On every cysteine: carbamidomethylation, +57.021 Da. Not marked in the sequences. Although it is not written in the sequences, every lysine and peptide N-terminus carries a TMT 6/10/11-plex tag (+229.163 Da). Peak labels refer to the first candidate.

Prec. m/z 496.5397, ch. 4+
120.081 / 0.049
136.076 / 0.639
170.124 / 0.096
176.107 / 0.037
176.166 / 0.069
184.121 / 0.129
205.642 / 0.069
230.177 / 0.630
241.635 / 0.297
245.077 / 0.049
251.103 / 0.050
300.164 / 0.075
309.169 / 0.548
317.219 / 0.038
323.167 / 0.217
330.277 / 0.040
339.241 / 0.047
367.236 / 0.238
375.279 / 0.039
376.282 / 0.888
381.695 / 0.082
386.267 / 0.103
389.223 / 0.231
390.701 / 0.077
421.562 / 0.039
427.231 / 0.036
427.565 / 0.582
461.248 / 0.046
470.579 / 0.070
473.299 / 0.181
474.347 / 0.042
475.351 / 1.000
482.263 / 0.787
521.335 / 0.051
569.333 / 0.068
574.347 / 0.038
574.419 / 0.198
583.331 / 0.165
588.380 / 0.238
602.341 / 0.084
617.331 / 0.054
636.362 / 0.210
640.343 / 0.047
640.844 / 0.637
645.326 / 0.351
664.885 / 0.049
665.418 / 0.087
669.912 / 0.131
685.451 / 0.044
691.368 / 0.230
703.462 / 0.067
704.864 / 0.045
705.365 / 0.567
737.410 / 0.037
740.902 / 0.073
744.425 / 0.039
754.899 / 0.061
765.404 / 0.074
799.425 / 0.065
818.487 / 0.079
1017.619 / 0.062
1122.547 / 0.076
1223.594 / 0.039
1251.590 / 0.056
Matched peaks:
| m/z | ion |
|---|---|
| 376.28 | y1 |
| 475.35 | y2 |
| 574.42 | y3 |
| 703.46 | y4 |
| 818.49 | y5 |
| 588.38 | y6++ |
| 669.91 | y7++ |
| 367.24 | b1 |
| 184.12 | b1++ |
| 482.26 | b2 |
| 241.64 | b2++ |
| 645.33 | b3 |
| 323.17 | b3++ |
| 583.33 | b5++ |
| 389.22 | b5+++ |
| 640.84 | b6++ |
| 427.57 | b6+++ |
| 705.37 | b7++ |
| 470.58 | b7+++ |
| 754.90 | b8++ |
| 685.45 | y4-H2O |
| 339.24 | a1 |
| 617.33 | a3 |
| 473.30 | internal KD |
| 521.34 | internal YK |
| 602.34 | internal KDE |
| 636.36 | internal YKD |
| 765.40 | internal YKDE |
| 799.43 | internal DYYK |
| 136.08 | imm. Y |
Assignment: HDYYKDEVVK
ID confidence: 0.99
Calculated mass: 1982.1082 Da | Precursor mass error: +10.8 ppm | Bond coverage: 9 of 9 | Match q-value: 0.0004 | Source protein: Large ribosomal subunit protein uL5 (rplE, P62401) | Protein positions: 5-14 | Neutral mass: 1982.130 Da

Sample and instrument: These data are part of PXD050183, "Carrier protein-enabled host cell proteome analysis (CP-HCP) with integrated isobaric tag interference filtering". Species: Escherichia coli. Recorded for this sample: strain: DH5-alpha; material: cell lysate digest; medium: LB broth. Proteolysis: trypsin. Note that the data were acquired on Orbitrap Fusion with HCD fragmentation.